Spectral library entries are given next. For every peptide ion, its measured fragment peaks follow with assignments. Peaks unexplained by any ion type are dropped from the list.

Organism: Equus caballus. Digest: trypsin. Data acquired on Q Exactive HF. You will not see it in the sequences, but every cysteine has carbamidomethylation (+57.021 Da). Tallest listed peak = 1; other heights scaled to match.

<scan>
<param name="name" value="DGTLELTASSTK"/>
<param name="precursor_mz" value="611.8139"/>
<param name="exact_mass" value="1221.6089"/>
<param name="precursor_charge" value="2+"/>
<mzs>130.086 147.113 173.057 230.150 246.109 248.161 256.093 274.104 335.193 369.179 422.228 493.262 498.220 594.313 707.393 818.429 836.438 949.520</mzs>
<intensities>0.42 0.50 0.11 0.12 0.24 0.18 1.00 0.83 0.46 0.19 0.19 0.69 0.13 0.92 0.67 0.17 0.98 0.16</intensities>
<annotation>"y1-NH3" "y1" "b2" "y2-H2O" "a3" "y2" "b3-H2O" "b3" "y3" "b4-H2O" "y4" "y5" "b5-H2O" "y6" "y7" "y8-H2O" "y8" "y9"</annotation>
</scan>
Conf.: very high

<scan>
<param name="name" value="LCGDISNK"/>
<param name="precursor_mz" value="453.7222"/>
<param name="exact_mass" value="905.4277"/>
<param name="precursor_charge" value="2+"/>
<mzs>130.087 133.043 147.113 244.130 246.128 261.156 274.123 286.140 315.167 330.178 331.144 331.163 348.189 461.273</mzs>
<intensities>0.28 0.52 0.41 0.04 0.80 0.16 0.55 0.13 0.03 0.13 0.03 0.34 1.00 0.60</intensities>
<annotation>"y1-NH3" "immonium C(cam)" "y1" "y2-NH3" "a2" "y2" "b2" "GDI internal" "ISN internal" "y3-H2O" "b3" "y3-NH3" "y3" "y4"</annotation>
</scan>
Conf.: high

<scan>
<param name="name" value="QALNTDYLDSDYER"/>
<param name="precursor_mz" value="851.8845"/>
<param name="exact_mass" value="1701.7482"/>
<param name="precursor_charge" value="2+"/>
<mzs>136.076 172.108 175.119 182.093 200.103 216.098 228.135 287.134 295.177 313.187 467.225 625.294 669.285 784.311 897.392 1060.454 1175.484 1276.529 1390.570 1503.639</mzs>
<intensities>0.63 0.19 1.00 0.38 0.49 0.18 0.19 0.09 0.12 0.32 0.68 0.11 0.74 0.41 0.33 0.52 0.46 0.40 0.17 0.17</intensities>
<annotation>"immonium Y" "a2" "y1" "b2-H2O" "b2" "NT internal" "LN internal" "y2-NH3" "b3-H2O" "b3" "y3" "b6-H2O" "y5" "y6" "y7" "y8" "y9" "y10" "y11" "y12"</annotation>
</scan>
Conf.: very high

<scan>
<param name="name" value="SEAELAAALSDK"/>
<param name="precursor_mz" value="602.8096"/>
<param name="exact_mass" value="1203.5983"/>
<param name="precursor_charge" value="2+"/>
<mzs>130.086 147.113 157.134 173.092 173.129 183.113 185.129 189.087 199.071 201.087 201.124 214.119 215.139 217.082 225.124 243.134 256.166 262.140 270.108 288.119 314.172 327.203 331.163 349.173 385.207 387.188 399.151 417.160 462.256 533.295 675.369 788.454 917.491 988.529</mzs>
<intensities>0.18 0.22 0.04 0.16 0.14 0.03 0.11 0.95 0.03 0.36 0.11 0.20 0.06 1.00 0.05 0.03 0.12 0.10 0.05 0.37 0.12 0.15 0.04 0.41 0.05 0.04 0.04 0.04 0.22 0.29 0.43 0.28 0.14 0.32</intensities>
<annotation>"y1-NH3" "y1" "LA-CO internal" "EA-CO internal" "LS-CO internal" "LS-H2O internal" "LA internal" "a2" "b2-H2O" "EA internal" "LS internal" "AAA internal" "EL-CO internal" "b2" "EL-H2O internal" "EL internal" "LAA internal" "y2" "b3-H2O" "b3" "AEL internal" "LAAA internal" "y3-H2O" "y3" "AELA internal" "ALSD internal" "b4-H2O" "b4" "y4" "y5" "y7" "y8" "y9" "y10"</annotation>
</scan>
Conf.: very high